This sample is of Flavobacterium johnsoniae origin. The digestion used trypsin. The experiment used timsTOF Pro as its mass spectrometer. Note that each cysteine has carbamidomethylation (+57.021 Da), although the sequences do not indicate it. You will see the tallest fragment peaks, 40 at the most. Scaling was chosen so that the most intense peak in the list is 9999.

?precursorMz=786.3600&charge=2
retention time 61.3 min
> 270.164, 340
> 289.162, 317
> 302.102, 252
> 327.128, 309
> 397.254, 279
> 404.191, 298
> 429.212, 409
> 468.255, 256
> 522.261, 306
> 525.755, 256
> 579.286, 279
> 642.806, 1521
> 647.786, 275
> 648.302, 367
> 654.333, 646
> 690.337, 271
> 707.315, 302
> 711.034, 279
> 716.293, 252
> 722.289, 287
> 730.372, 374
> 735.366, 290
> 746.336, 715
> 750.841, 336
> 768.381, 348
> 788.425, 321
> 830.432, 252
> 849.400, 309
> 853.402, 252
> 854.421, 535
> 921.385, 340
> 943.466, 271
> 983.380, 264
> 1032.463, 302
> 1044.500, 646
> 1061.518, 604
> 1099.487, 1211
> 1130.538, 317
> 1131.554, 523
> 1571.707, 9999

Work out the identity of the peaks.
parent 1571.707
y11²⁺ 642.806
y9 1099.487
y13²⁺ 750.841
b4-H2O 327.128
y12²⁺ 707.315
b10 1032.463
b12²⁺ 647.786
y7 853.402

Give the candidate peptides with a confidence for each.
#1 ASEGKDMAELFDMK, 99%

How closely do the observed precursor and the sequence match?
Calculated m/z: 786.3576; error: +3.0 ppm.

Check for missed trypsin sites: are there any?
Missed cleavages: 1; C-terminal to K5.